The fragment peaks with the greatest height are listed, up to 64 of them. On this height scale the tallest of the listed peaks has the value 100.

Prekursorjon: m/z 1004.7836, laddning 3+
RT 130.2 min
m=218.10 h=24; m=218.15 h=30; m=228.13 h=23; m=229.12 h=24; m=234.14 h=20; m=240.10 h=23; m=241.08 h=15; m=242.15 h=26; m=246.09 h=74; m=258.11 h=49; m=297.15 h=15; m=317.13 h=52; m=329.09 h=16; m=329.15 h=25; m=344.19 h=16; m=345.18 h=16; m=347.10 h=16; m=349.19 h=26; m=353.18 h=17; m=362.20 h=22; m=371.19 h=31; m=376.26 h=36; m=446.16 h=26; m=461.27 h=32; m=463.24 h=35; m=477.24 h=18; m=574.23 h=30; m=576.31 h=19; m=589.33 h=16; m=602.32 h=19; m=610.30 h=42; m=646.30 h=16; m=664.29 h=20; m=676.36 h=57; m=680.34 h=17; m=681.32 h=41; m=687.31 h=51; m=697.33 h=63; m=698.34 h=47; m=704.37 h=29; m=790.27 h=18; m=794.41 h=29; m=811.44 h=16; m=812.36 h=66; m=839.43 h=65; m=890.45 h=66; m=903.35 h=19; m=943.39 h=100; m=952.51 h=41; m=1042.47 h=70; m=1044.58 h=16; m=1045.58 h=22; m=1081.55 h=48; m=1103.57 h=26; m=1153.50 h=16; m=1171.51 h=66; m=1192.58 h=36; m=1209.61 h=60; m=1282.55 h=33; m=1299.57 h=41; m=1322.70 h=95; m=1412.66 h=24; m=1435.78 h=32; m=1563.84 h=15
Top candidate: LDLNGNALGEEGC[Carbamidomethyl]EQLQEVMDSFNMAK (99%)
Mods: carbamidomethylation on C13
Error: -0.7 ppm
Intensity explained: 43%
Bonds covered: 14 of 26
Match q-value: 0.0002
Source protein: Ran GTPase-activating protein 1 (Rangap1, P46061)
Protein's organism: Mus musculus
Observed mass: 3011.329 Da
Annotation: y(2) = 218.15, y(3) = 349.19, y(4) = 463.24, y(5) = 610.30, y(6) = 697.33, y(7) = 812.36, y(8) = 943.39, y(9) = 1042.47, y(10) = 1171.51, y(11) = 1299.57, y(12) = 1412.66, b(2) = 229.12, b(7) = 698.34, b(8) = 811.44, y(10)-H2O = 1153.50, y(11)-NH3 = 1282.55, b(7)-H2O = 680.34, b(7)-NH3 = 681.32, b(8)-NH3 = 794.41, int ALG = 242.15, int NMA = 317.13, int EGC[Carbamidomethyl]-H2O = 329.09, int EGC[Carbamidomethyl] = 347.10, int EQL-H2O = 353.18, int EQL = 371.19

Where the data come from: Species: Mus musculus. The protease here was trypsin. How were the ions fragmented? By HCD.